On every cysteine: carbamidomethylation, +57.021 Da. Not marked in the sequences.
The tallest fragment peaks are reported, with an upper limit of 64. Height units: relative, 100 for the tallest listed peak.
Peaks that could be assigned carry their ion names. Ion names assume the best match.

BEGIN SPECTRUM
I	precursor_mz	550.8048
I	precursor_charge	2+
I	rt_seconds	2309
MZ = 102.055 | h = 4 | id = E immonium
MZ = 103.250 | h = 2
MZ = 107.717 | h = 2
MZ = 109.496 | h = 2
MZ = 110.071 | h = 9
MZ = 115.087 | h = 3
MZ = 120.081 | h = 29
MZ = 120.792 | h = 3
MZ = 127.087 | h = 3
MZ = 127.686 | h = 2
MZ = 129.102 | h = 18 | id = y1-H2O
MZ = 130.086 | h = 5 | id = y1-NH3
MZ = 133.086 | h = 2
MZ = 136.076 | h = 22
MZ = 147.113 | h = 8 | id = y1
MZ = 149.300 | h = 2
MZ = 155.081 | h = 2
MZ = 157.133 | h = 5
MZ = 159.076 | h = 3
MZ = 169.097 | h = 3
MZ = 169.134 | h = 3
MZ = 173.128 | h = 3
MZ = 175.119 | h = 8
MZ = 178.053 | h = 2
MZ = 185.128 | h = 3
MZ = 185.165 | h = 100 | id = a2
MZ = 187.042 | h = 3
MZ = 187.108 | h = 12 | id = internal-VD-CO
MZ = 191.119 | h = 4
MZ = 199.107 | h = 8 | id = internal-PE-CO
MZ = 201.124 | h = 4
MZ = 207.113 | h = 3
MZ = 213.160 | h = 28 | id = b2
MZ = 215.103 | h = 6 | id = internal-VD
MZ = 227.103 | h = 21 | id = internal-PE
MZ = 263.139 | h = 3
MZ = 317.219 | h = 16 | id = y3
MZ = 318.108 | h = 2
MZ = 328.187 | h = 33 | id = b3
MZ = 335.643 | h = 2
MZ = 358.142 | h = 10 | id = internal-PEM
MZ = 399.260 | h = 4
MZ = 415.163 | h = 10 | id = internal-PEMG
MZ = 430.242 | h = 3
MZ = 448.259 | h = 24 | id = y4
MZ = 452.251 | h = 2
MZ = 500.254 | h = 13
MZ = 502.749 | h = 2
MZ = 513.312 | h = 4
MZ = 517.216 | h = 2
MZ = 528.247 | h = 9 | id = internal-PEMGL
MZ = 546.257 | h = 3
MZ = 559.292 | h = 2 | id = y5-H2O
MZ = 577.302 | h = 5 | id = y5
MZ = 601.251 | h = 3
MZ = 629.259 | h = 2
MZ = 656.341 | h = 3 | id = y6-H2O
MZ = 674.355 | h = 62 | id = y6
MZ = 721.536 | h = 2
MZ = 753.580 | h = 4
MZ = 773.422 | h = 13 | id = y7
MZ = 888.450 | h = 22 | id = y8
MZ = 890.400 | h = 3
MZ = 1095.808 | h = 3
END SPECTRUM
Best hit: LVDVPEMGLK 0.99
PTMs: none
Precursor mass error: +0.3 ppm
Explained intensity: 69%
Cleavages seen: 7 of 9
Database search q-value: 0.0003
Order not fixed by the main ion series: L1-V2, G8-L9

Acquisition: Sampled organism(s): Macrostomum lignano. Recorded for this sample: strain: DV1. The protease here was trypsin. Precursors were fragmented using HCD; instrument: Q Exactive.